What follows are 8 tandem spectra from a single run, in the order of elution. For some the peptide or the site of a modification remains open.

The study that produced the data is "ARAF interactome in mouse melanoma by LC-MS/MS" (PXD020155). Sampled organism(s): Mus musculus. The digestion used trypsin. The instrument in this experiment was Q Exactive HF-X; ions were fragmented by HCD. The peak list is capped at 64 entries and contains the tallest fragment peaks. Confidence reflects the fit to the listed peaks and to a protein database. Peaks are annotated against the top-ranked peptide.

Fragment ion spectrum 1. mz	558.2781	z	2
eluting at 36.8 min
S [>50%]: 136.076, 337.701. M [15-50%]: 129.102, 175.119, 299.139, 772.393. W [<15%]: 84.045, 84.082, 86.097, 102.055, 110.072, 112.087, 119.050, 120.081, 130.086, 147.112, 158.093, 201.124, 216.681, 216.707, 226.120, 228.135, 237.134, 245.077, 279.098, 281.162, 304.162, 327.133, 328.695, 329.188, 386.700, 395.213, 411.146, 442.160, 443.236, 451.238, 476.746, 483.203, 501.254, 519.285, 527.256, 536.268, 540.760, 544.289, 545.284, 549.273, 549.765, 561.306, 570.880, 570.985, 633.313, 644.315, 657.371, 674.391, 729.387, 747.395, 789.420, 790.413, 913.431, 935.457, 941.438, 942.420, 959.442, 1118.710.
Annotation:
- 175.119: y1 +R
- 304.162: y2 +E
- 561.306: y4 +TR
- 281.162: y4 2+
- 674.391: y5 +L
- 337.701: y5 2+
- 789.420: y6 +D
- 395.213: y6 2+
- 476.746: y7 2+ +Y
- 327.133: b2 +YY
- 442.160: b3 +D
- 941.438: b7
- 158.093: y1-NH3
- 443.236: y3-NH3
- 544.289: y4-NH3
- 657.371: y5-NH3
- 328.695: y5-H2O 2+
- 329.188: y5-NH3 2+
- 772.393: y6-NH3
- 386.700: y6-NH3 2+
- 935.457: y7-NH3
- 299.139: a2
- 549.273: p-H2O 2+
- 549.765: p-NH3 2+
- 279.098: internal-YD
- 84.045: immonium E-H2O
- 86.097: immonium L/I
- 102.055: immonium E
- 112.087: immonium R-NH3
- 136.076: immonium Y
Plausible peptides:
1) YYDLTRER [near certain]
Error: +0.8 ppm; Protein's organism: Mus musculus

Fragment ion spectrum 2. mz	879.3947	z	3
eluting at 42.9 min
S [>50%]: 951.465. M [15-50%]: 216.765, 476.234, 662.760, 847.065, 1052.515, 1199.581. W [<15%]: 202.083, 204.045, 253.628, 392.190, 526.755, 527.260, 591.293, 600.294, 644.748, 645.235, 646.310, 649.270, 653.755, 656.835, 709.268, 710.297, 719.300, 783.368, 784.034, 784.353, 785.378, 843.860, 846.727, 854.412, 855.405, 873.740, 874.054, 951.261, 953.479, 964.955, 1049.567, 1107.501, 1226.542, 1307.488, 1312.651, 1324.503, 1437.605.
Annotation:
- 646.310: y5
- 783.368: y6 +H
- 392.190: y6 2+
- 854.412: y7 +A
- 951.465: y8 +P
- 476.234: y8 2+
- 1052.515: y9 +T
- 526.755: y9 2+
- 1199.581: y10 +F
- 600.294: y10 2+
- 1312.651: y11 +I
- 656.835: y11 2+
- 202.083: b2 +NS
- 709.268: b6
- 1324.503: b12
- 662.760: b12 2+
- 1437.605: b13 +I
- 719.300: b13 2+
- 591.293: y10-H2O 2+
- 1226.542: b12-H3PO4
- 1307.488: b12-NH3
- 653.755: b12-H2O 2+
- 710.297: b13-H2O 2+
- 846.727: p-H3PO4 3+
- 527.260: y9 2+ isotope
Plausible peptides:
1) NSS(+79.97)PRSPTNSSEIFTPAHEENVR [toss-up]
2) NSSPRS(+79.97)PTNSSEIFTPAHEENVR [long shot]
The doubt is over which residue is modified.

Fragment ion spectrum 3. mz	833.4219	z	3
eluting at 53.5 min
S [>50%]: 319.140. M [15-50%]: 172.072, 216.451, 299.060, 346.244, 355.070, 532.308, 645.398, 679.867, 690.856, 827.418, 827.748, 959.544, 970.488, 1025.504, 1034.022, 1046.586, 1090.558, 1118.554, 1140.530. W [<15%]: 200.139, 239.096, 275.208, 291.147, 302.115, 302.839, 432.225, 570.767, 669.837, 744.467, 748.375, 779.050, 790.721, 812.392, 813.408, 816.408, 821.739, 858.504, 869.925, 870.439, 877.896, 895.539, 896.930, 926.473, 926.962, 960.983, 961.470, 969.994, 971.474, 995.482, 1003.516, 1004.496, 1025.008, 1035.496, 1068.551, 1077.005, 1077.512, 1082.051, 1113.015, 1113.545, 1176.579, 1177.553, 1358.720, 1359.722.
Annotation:
- 275.208: y2 +KK
- 346.244: y3 +A
- 532.308: y5 +GE
- 645.398: y6 +L
- 744.467: y7 +V
- 858.504: y8 +N
- 959.544: y9 +T
- 1046.586: y10 +S
- 1358.720: y13 +PSQ
- 679.867: y13 2+
- 748.375: y14 2+ +D(+21.98)
- 869.925: y16 2+ +KD
- 926.473: y17 2+ +L
- 969.994: y18 2+ +S
- 1034.022: y19 2+ +Q
- 1090.558: y20 2+ +I
- 172.072: b2 +NG
- 319.140: b3 +F
- 432.225: b4 +I
- 1003.516: b9
- 1140.530: b10 +D(+21.98)
- 570.767: b10 2+
- 877.896: b16 2+
- 1077.005: b20 2+
- 1176.579: b22 2+ +AK
- 960.983: y18-H2O 2+
- 961.470: y18-NH3 2+
- 1025.008: y19-H2O 2+
- 1025.504: y19-NH3 2+
- 1082.051: y20-NH3 2+
- 302.115: b3-NH3
- 291.147: a3
- 827.418: p-H2O 3+
- 827.748: p-NH3 3+
- 200.139: internal-AK
- 970.488: y18 2+ isotope
- 1077.512: b20 2+ isotope
- 1359.722: y13 isotope
Plausible peptides:
1) NGFIQSLKDDPSQSTNVLGEAKK, carrying a sodium ion in place of a proton (+21.982 Da) at an undetermined site [very likely]
Protein's organism: Staphylococcus aureus

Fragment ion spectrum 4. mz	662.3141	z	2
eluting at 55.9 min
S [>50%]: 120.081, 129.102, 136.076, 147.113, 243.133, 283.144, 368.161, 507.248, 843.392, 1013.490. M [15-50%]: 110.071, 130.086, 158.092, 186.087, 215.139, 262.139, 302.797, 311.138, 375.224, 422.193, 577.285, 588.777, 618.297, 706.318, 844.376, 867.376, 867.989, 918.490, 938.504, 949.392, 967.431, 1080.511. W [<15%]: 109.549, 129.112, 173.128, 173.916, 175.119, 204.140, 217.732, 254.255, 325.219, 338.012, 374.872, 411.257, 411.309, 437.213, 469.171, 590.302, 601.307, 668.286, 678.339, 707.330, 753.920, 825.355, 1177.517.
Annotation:
- 147.113: y1 +K
- 262.139: y2 +D
- 375.224: y3 +L
- 577.285: y5 +SD
- 706.318: y6 +E
- 843.392: y7 +H
- 422.193: y7 2+
- 1013.490: y9 +GL
- 507.248: y9 2+
- 588.777: y10 2+ +Y
- 311.138: b2 +FY
- 368.161: b3 +G
- 618.297: b5 +LH
- 949.392: b8 +ESD
- 1177.517: b10 +LD
- 129.102: y1-H2O
- 130.086: y1-NH3
- 283.144: a2
- 437.213: internal-GLHE
- 110.071: immonium H
- 120.081: immonium F
- 136.076: immonium Y
Plausible peptides:
1) FYGLHESDLDK [near certain]
Error: -0.5 ppm; Protein's organism: Mus musculus

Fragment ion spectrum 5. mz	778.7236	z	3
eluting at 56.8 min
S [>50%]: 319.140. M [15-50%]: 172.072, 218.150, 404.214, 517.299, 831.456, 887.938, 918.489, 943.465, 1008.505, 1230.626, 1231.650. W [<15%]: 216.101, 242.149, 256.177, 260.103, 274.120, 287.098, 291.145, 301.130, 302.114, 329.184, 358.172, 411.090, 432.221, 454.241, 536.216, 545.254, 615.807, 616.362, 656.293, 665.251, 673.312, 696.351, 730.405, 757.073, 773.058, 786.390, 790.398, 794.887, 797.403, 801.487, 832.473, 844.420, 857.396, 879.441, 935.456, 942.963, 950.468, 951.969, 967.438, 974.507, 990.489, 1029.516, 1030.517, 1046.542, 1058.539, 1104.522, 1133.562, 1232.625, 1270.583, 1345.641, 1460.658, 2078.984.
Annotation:
- 218.150: y2 +AK
- 404.214: y4 +GE
- 517.299: y5 +L
- 616.362: y6 +V
- 730.405: y7 +N
- 831.456: y8 +T
- 918.489: y9 +S
- 1046.542: y10 +Q
- 1133.562: y11 +S
- 1230.626: y12 +P
- 615.807: y12 2+
- 1345.641: y13 +D
- 1460.658: y14 +D
- 794.887: y15 2+ +K
- 844.420: y16 2+ +V
- 887.938: y17 2+ +S
- 951.969: y18 2+ +Q
- 1008.505: y19 2+ +I
- 172.072: b2 +NG
- 319.140: b3 +F
- 432.221: b4 +I
- 1104.522: b10
- 329.184: y3-H2O
- 1029.516: y10-NH3
- 786.390: y15-NH3 2+
- 879.441: y17-NH3 2+
- 942.963: y18-H2O 2+
- 943.465: y18-NH3 2+
- 301.130: b3-H2O
- 302.114: b3-NH3
- 1270.583: b12-H2O
- 291.145: a3
- 773.058: p-NH3 3+
- 242.149: internal-IQ
- 1030.517: y10-NH3 isotope
Plausible peptides:
1) NGFIQSVKDDPSQSTNVLGEAK [likely]

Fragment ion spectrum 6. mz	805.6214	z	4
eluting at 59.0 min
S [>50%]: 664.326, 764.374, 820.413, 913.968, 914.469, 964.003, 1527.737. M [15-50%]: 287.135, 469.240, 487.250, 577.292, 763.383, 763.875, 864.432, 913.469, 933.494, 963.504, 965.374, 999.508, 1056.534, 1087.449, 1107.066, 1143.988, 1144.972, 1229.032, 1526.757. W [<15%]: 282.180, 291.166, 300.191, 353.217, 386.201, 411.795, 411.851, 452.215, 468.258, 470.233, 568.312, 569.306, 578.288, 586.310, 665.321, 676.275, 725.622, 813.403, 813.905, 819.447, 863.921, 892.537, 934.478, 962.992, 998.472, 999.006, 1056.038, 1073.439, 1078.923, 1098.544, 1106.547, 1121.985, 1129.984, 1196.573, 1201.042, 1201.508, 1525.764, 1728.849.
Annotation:
- 291.166: y3 +SGK
- 577.292: y7
- 664.326: y8 +S
- 763.383: y9 +V
- 820.413: y10 +G
- 933.494: y11 +I
- 965.374: b18 2+
- 1087.449: b20 2+ +PF
- 1143.988: b21 2+ +L
- 1229.032: b23 2+ +IG
- 864.432: y19-NH3 2+
- 1078.923: b20-NH3 2+
- 287.135: internal-GGTA
- 487.250: internal-EPFL
Plausible peptides:
1) AGDSEQTLQNHQQPNGGEPFLIGVSGGTASGK + a calcium ion in place of two protons (+37.947 Da) (site open) [toss-up]

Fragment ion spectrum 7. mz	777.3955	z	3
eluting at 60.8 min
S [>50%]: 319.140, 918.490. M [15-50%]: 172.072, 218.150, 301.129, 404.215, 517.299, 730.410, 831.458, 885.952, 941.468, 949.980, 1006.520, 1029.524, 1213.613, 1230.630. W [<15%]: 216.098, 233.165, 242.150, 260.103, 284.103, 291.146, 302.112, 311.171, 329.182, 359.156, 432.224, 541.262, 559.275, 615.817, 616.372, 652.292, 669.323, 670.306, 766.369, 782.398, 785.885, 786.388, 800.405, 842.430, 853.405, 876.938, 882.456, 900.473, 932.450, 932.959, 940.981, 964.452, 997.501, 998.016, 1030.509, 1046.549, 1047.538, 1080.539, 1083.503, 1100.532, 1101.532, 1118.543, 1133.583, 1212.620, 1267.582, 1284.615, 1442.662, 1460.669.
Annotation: no assignments
Plausible peptides: not identified

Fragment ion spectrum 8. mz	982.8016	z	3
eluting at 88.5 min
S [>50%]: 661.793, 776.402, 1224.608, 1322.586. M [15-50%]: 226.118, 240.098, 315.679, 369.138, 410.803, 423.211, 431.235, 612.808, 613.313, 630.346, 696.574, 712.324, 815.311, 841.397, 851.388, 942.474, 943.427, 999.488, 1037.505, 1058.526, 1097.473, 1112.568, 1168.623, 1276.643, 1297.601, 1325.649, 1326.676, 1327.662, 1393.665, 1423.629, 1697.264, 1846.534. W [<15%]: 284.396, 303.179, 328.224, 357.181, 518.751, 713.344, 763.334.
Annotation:
- 303.179: y2 +QR
- 431.235: y3 +Q
- 776.402: y6 +PFT
- 1097.473: y9 +GPS(+79.97)
- 1322.586: y11 +PQ
- 661.793: y11 2+
- 1423.629: y12 +T
- 712.324: y12 2+
- 1297.601: b12
- 423.211: y7-H3PO4 2+
- 942.474: y8-H3PO4
- 999.488: y9-H3PO4
- 1224.608: y11-H3PO4
- 612.808: y11-H3PO4 2+
- 1325.649: y12-H3PO4
- 240.098: b2-NH3
- 369.138: b3-NH3
- 851.388: b8-NH3
- 1393.665: b13-NH3
- 226.118: internal-PQ
- 328.224: internal-LLT
Plausible peptides:
1) QQEAPSNLSVNELLTPQGPS(+79.97)PFTQQR [very likely]
Error: -3.1 ppm; Protein's organism: Mus musculus